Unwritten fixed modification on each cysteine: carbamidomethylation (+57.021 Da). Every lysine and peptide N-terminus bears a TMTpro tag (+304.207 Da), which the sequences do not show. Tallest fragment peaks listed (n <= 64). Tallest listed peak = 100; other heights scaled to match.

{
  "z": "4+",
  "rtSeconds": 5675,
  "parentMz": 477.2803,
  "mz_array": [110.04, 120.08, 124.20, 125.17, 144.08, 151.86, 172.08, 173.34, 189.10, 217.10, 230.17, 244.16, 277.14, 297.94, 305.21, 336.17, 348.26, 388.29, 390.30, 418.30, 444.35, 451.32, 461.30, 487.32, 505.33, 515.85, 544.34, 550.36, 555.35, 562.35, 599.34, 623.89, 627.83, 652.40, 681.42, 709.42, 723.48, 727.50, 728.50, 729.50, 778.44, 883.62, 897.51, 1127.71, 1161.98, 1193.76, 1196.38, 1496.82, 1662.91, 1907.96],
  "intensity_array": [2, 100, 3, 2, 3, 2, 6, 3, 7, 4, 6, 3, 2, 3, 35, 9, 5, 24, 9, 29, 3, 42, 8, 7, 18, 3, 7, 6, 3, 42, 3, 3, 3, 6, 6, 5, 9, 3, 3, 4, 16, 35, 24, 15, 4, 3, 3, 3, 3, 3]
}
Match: LSGFS[Phospho]FKK
ID confidence: 0.99
Other candidates: none close
Modified residues: phosphorylation on S5 | Mass error: -1.4 ppm | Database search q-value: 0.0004 | From protein: Myristoylated alanine-rich C-kinase substrate (Marcks, P30009) | Residues: 159-166 | Species: Rattus norvegicus | Observed mass: 1905.092 Da
Peak assignments: 120.08 imm F, 305.21 intact tag, 390.30 a1, 418.30 b1, 451.32 y1, 487.32 b2-H2O, 505.33 b2, 515.85 y3^2+, 544.34 b3-H2O, 550.36 y4-H3PO4^2+, 562.35 b3, 599.34 y4^2+, 623.89 y5-H3PO4^2+, 652.40 y6-H3PO4^2+, 681.42 a4, 709.42 b4, 778.44 b5-H3PO4, 883.62 y2

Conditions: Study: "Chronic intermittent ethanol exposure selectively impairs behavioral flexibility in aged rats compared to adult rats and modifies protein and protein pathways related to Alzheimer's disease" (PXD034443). The biological material was derived from Rattus norvegicus. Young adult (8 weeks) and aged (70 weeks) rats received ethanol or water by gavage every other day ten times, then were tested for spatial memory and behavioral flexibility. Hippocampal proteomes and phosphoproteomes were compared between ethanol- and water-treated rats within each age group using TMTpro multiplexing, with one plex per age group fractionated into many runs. Experimental condition: material: hippocampus; time: aged (70 weeks old at start); extract: phosphopeptide enrichment; tmt mix: ethanol gavage and water gavage rats; fraction: 4. Protein cleavage by trypsin. Analysis was carried out on Q Exactive HF.